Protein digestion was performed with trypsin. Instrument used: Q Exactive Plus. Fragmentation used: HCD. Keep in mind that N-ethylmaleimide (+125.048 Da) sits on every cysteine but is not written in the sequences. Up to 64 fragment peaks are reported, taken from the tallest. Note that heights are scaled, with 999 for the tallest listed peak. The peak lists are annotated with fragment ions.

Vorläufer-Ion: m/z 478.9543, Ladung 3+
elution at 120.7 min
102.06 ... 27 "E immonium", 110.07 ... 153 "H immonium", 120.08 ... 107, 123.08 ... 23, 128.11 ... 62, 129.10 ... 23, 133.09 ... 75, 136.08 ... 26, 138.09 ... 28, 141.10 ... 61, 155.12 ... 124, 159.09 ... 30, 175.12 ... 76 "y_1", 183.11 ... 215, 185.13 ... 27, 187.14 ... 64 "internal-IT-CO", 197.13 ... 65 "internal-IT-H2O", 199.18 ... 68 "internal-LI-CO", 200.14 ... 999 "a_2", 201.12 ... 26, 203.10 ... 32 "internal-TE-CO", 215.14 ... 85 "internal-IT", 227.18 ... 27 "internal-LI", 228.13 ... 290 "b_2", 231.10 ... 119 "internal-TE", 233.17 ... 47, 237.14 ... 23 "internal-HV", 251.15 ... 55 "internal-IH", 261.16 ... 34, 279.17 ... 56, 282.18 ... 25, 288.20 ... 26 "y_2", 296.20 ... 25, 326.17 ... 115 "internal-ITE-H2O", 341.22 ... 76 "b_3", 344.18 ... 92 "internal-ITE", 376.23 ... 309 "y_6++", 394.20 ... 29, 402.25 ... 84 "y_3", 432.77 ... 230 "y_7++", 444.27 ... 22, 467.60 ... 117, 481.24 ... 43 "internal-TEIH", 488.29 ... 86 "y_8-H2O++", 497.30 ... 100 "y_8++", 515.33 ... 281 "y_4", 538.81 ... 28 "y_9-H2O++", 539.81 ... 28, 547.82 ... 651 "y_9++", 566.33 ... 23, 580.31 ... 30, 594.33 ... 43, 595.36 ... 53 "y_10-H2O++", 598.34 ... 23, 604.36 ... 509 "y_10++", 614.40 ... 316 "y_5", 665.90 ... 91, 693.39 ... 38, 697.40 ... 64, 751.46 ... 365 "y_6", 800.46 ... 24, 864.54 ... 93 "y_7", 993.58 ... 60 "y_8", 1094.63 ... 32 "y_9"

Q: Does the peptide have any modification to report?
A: The answer is no.

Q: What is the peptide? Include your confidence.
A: {"NLITEIHVLNLR": "99%"}

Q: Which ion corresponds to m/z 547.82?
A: The annotation at m/z 547.82 is y_9++, which stands for the last 9 residues (TEIHVLNLR), charge 2+.